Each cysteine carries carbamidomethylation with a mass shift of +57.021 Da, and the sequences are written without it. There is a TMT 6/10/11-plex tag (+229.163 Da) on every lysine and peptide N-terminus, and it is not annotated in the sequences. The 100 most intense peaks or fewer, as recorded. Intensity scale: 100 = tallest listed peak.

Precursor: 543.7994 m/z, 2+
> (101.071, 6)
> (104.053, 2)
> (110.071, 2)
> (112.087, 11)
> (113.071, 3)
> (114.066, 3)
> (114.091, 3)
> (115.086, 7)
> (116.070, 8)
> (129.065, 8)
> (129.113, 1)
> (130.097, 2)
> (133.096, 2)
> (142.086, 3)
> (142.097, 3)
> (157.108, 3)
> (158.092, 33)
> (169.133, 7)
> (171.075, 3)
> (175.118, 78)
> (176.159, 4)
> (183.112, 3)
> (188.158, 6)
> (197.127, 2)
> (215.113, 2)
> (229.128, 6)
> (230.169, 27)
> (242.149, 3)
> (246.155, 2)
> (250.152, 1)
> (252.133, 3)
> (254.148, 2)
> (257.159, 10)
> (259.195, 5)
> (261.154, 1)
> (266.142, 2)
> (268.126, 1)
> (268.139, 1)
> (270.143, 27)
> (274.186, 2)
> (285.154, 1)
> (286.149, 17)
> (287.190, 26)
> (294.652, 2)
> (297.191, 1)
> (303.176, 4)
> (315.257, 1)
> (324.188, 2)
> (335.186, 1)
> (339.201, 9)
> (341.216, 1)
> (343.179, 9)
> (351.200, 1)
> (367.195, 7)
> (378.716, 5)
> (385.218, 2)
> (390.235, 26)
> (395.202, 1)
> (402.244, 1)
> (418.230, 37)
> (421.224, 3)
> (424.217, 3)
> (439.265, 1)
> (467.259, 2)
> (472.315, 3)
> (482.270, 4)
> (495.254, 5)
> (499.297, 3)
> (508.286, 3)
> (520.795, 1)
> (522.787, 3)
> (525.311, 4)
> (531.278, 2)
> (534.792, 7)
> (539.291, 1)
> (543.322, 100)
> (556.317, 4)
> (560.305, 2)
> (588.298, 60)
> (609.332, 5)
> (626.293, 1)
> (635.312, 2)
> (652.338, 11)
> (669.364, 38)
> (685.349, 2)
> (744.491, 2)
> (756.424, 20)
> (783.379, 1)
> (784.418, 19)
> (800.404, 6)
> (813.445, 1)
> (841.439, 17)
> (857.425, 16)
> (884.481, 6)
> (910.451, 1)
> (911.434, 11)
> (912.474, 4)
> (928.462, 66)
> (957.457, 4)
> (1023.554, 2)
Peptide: GMP(+15.99)GPVGAR [firm]
Modified residues: oxidation on P3
Molecular formula: C43[13C]4H80N13[15N]O13S
Error: -1.1 ppm
Source protein: Uncharacterized protein (NEMVEDRAFT_v1g5160, A7TBW6)
Protein's organism: Nematostella vectensis
Neutral mass: 1085.584 Da
Residues whose order the peaks leave open: none
Matched peaks: int. GA-CO at 101.07, Imm-M at 104.05, Imm-R-NH3 at 112.09, int. GA at 129.07, Imm-R at 129.11, y1-H2O at 157.11, y1-NH3 at 158.09, int. PV-CO at 169.13, int. P(+15.99)G at 171.08, y1 at 175.12, int. PV at 197.13, y2-NH3 at 229.13, intact tag at 230.17, y2 at 246.16, y5++ at 250.15, int. GPV at 254.15, a1 at 259.20, int. P(+15.99)GP at 268.13, y3-NH3 at 286.15, b1 at 287.19, y3 at 303.18, y7++ at 335.19, int. P(+15.99)GPV at 367.20, y4-NH3 at 385.22, a2 at 390.24, y4 at 402.24, b2 at 418.23, int. P(+15.99)GPVG at 424.22, y5-NH3 at 482.27, int. P(+15.99)GPVGA at 495.25, y5 at 499.30, b3 at 531.28, parent-H2O++ at 534.79, y6-NH3 at 539.29, y6 at 556.32, a4 at 560.31, b4 at 588.30, y7-NH3 at 652.34, y7 at 669.36, b5 at 685.35, a6 at 756.42, y8-NH3 at 783.38, b6 at 784.42, y8 at 800.40, a7 at 813.45, b7 at 841.44, a8 at 884.48, b8 at 912.47

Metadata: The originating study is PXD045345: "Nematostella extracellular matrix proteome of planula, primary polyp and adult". Derived from Nematostella vectensis. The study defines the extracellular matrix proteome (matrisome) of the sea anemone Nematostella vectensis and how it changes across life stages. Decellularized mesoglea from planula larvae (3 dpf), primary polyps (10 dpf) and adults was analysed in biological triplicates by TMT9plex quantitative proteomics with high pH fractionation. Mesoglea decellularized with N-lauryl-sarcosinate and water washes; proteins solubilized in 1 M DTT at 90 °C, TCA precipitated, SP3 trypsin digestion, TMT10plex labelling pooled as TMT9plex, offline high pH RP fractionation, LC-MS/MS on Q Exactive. Sample details: material: decellularized mesoglea (extracellular matrix). Cleavage enzyme: trypsin. MS/MS acquired on Q Exactive.